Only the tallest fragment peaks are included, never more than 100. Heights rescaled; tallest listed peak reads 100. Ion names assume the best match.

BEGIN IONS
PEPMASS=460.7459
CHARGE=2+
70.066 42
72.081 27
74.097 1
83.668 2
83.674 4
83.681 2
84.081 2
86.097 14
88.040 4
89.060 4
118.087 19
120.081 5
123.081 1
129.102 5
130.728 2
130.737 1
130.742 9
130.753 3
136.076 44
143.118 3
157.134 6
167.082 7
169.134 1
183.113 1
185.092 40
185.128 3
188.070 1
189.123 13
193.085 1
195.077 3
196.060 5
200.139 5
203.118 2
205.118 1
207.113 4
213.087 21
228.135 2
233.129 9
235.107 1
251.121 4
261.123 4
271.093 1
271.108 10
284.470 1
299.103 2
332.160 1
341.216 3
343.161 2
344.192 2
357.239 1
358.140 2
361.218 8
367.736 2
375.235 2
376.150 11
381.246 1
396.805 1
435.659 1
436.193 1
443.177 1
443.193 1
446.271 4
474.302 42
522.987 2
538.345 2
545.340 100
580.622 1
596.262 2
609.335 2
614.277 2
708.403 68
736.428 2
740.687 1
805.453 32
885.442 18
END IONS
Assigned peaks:
| m/z | ion |
|---|---|
| 118.09 | y1 |
| 205.12 | y2 |
| 361.22 | y3 |
| 474.30 | y4 |
| 545.34 | y5 |
| 708.40 | y6 |
| 805.45 | y7 |
| 213.09 | b2 |
| 376.15 | b3 |
| 344.19 | y3-NH3 |
| 195.08 | b2-H2O |
| 358.14 | b3-H2O |
| 88.04 | a1 |
| 185.09 | a2 |
| 157.13 | AL-CO internal |
| 185.13 | AL internal |
| 207.11 | YA-CO internal |
| 233.13 | PY-CO internal |
| 235.11 | YA internal |
| 261.12 | PY internal |
| 332.16 | PYA internal |
| 70.07 | immonium P |
| 72.08 | immonium V |
| 86.10 | immonium L/I |
| 136.08 | immonium Y |
Leading candidate: DPYALRSV
How sure: 0.99
Elemental formula: C41H65N11O13
Calculated mass: 919.4763 Da
Error: +1.0 ppm
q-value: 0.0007
Protein: Phosphorylase b kinase gamma catalytic chain, liver/testis isoform (PHKG2, P15735)
Location: 339-346
Species: Homo sapiens
Precursor neutral mass: 919.477 Da

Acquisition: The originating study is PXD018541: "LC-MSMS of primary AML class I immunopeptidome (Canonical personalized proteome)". The sample derives from Homo sapiens. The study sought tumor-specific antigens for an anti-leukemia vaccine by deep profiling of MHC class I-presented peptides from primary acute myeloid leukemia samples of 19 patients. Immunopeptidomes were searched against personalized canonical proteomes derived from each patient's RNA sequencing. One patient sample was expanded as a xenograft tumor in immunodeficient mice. Sample conditions: material: leukemic blasts; clinical group: acute myeloid leukemia; extract: MHC class I peptides. The peptides went into the measurement without being digested by a protease. Instrument of acquisition: Q Exactive HF.